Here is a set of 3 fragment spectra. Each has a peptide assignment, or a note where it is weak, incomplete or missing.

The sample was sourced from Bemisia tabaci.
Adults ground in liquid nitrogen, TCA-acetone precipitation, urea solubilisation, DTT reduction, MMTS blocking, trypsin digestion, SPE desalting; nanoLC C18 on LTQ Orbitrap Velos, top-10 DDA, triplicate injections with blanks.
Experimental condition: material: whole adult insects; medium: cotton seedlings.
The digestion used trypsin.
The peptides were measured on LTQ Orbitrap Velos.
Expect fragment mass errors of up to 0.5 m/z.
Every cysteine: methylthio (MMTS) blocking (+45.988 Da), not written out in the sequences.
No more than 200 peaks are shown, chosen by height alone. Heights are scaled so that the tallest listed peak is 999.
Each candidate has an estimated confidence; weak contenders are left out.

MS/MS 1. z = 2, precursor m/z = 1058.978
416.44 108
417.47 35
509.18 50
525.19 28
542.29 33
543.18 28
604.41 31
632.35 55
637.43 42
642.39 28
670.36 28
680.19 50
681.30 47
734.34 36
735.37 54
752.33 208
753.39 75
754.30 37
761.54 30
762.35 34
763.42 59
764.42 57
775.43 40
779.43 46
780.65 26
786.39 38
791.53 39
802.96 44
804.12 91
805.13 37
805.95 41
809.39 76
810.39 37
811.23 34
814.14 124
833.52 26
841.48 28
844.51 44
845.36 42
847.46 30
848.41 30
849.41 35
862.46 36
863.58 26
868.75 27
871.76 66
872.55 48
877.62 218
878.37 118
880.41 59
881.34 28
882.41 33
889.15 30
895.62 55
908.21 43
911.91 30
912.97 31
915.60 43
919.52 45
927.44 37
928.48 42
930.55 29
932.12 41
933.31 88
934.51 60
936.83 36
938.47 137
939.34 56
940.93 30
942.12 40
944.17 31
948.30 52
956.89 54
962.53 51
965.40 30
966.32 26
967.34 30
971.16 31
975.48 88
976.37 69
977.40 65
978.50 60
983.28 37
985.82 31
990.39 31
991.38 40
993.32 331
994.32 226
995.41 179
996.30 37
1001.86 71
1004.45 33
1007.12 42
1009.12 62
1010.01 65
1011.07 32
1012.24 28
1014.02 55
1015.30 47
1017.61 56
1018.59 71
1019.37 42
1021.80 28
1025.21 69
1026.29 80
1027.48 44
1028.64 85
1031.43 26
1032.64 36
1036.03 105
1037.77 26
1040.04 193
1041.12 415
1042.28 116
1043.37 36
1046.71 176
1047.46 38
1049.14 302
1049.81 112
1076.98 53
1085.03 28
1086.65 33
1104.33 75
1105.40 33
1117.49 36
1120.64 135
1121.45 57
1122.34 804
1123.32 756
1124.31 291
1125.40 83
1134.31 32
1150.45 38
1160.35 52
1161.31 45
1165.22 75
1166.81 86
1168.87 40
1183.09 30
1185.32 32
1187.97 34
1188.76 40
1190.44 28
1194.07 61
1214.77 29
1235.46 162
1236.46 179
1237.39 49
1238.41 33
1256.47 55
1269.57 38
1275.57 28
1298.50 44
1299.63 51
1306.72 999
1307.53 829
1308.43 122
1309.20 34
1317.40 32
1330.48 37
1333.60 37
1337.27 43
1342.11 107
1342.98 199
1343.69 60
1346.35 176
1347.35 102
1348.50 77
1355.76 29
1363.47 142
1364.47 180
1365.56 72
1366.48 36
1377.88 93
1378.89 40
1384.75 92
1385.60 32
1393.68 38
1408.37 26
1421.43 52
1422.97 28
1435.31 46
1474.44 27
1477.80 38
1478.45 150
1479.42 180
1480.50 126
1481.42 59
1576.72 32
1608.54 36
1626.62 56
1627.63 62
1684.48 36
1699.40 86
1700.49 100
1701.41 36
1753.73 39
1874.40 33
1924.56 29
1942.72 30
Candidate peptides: {"MTEFKDQLPSEECDKLR with an M+2 precursor": 0.85, "MTEFKDQ(deam)LPSEECDKLR with an M+1 precursor": 0.10}
The 1 Da shift has two readings: isotope or deamidation.
Ions assigned (best match): {"509.18": "b4", "680.19": "y5", "752.33": "b6", "753.39": "b6 isotope", "804.12": "y13++", "809.39": "y6", "810.39": "y6 isotope", "877.62": "y14++", "880.41": "b7", "881.34": "b7 isotope", "938.47": "y7", "939.34": "y7 isotope", "975.48": "b8-H2O", "993.32": "b8", "994.32": "b8 isotope", "1049.14": "parent-H2O++", "1104.33": "y9-H2O", "1122.34": "y9", "1235.46": "y10", "1306.72": "b11", "1307.53": "b11 isotope", "1363.47": "y11", "1478.45": "y12", "1699.40": "b14", "1700.49": "b14 isotope", "1753.73": "y14"}

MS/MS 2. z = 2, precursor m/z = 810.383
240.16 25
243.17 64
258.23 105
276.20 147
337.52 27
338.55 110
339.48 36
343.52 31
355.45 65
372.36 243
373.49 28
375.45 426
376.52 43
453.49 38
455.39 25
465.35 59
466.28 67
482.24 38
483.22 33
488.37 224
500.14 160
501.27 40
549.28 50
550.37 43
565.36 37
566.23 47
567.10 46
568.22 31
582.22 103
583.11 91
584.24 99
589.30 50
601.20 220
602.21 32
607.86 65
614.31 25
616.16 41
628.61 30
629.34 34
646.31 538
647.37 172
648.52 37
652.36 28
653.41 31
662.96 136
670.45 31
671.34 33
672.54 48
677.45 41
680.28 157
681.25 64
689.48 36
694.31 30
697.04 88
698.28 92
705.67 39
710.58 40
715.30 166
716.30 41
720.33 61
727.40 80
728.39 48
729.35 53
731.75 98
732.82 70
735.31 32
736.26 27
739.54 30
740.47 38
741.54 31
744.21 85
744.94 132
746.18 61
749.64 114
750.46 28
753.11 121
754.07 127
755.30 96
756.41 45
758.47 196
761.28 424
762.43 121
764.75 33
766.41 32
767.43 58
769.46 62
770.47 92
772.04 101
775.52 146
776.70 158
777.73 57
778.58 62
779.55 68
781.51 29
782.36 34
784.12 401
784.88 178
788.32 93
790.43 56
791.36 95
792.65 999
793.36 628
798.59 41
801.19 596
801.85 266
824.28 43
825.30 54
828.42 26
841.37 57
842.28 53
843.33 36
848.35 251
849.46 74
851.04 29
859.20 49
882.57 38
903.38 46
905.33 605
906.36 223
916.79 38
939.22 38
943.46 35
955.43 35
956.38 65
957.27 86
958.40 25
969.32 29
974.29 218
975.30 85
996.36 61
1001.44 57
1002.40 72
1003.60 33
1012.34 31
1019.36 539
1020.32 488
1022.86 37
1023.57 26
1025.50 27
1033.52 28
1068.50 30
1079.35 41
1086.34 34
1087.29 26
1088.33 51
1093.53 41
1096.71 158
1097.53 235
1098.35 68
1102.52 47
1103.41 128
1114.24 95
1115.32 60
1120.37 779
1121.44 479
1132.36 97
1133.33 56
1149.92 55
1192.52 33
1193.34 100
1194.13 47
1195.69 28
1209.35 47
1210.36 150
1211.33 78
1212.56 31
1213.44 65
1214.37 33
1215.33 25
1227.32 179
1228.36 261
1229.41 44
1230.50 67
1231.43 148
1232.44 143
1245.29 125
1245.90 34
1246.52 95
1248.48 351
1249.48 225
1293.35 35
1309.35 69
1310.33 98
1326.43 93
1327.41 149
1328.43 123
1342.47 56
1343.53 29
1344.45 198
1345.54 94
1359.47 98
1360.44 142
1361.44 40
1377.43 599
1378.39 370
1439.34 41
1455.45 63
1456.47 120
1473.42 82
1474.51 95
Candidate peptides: {"NQEQTNGSN(deam)GTIVEK": 0.99}
Ions assigned: {"276.20": "y2", "488.37": "y4", "500.14": "b4", "501.27": "b4 isotope", "584.24": "b5-NH3", "589.30": "y5", "601.20": "b5", "602.21": "b5 isotope", "646.31": "y6", "647.37": "y6 isotope", "698.28": "b6-NH3", "715.30": "b6", "716.30": "b6 isotope", "761.28": "y7", "762.43": "y7 isotope", "801.19": "parent-H2O++", "848.35": "y8", "849.46": "y8 isotope", "859.20": "b8", "905.33": "y9", "906.36": "y9 isotope", "956.38": "b9-H2O", "957.27": "b9-NH3", "958.40": "b9-NH3 isotope", "974.29": "b9", "975.30": "b9 isotope", "1001.44": "y10-H2O", "1002.40": "y10-NH3", "1019.36": "y10", "1103.41": "y11-NH3", "1120.37": "y11", "1121.44": "y11 isotope", "1132.36": "b11", "1133.33": "b11 isotope", "1228.36": "b12-NH3", "1229.41": "b12-NH3 isotope", "1230.50": "y12-H2O", "1248.48": "y12", "1249.48": "y12 isotope", "1326.43": "b13-H2O", "1327.41": "b13-NH3", "1328.43": "b13-NH3 isotope", "1344.45": "b13", "1345.54": "b13 isotope", "1377.43": "y13", "1378.39": "y13 isotope", "1456.47": "b14-NH3", "1473.42": "b14"}

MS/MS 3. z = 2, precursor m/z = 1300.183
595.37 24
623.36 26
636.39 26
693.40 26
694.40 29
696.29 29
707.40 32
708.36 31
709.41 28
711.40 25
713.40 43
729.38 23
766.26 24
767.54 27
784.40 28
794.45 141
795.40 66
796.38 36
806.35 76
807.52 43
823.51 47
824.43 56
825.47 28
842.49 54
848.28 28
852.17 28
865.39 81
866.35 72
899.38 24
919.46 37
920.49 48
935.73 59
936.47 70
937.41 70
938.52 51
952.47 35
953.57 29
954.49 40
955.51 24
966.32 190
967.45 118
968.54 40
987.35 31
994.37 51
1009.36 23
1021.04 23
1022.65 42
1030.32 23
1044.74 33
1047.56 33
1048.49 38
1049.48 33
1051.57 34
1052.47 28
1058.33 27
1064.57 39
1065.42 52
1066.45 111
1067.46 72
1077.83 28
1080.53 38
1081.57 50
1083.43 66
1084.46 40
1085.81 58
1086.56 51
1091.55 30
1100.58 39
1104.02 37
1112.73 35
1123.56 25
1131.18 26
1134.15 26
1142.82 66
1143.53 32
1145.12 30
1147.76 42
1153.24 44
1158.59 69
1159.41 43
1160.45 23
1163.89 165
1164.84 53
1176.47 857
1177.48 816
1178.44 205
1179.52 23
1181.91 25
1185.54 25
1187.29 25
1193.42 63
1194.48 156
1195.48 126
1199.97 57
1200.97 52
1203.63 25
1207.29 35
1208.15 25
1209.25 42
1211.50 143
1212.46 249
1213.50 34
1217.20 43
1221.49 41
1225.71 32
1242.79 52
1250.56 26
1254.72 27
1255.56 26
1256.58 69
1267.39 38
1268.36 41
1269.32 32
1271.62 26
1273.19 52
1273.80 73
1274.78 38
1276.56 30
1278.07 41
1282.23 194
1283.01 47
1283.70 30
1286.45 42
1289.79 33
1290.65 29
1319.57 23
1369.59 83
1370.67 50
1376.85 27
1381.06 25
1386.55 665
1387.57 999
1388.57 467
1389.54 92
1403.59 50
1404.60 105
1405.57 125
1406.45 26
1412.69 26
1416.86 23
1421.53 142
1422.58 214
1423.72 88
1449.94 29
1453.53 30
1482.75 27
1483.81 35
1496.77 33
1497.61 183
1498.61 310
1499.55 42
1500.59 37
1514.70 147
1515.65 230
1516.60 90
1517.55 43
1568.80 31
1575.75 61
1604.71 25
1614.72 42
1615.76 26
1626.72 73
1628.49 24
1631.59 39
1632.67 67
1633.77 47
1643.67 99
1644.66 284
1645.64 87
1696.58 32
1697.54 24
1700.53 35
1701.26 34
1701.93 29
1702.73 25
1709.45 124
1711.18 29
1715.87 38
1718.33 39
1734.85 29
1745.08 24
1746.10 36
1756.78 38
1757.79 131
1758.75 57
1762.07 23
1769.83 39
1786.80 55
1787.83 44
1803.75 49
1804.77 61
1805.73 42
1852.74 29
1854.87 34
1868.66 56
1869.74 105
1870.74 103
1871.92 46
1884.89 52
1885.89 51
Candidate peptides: {"LSLNLGDQLEQ(deam)PLPLTASANEVFK with an M+1 precursor": 0.75, "LSLNLGDQLEQPLPLTASAN(deam)EVFK with an M+1 precursor": 0.10, "none of these": 0.15}
Ions assigned (best match): {"696.29": "b7-NH3", "794.45": "y7", "795.40": "y7 isotope", "848.28": "y8-NH3", "865.39": "y8", "937.41": "b9-NH3", "938.52": "b9-NH3 isotope", "966.32": "y9", "967.45": "y9 isotope", "1065.42": "b10-H2O", "1066.45": "b10-NH3", "1067.46": "b10-NH3 isotope", "1083.43": "b10", "1084.46": "b10 isotope", "1176.47": "y11", "1194.48": "b11-H2O", "1212.46": "b11", "1213.50": "b11 isotope", "1369.59": "y13-NH3", "1370.67": "y13-NH3 isotope", "1386.55": "y13", "1404.60": "b13-H2O", "1405.57": "b13-NH3", "1406.45": "b13-NH3 isotope", "1422.58": "b13", "1423.72": "b13 isotope", "1497.61": "y14-H2O", "1498.61": "y14-NH3", "1499.55": "y14-NH3 isotope", "1515.65": "y14", "1516.60": "y14 isotope", "1614.72": "b15-H2O", "1626.72": "y15-H2O", "1632.67": "b15", "1633.77": "b15 isotope", "1644.66": "y15", "1645.64": "y15 isotope", "1757.79": "y16", "1758.75": "y16 isotope", "1786.80": "b17-H2O", "1804.77": "b17", "1805.73": "b17 isotope"}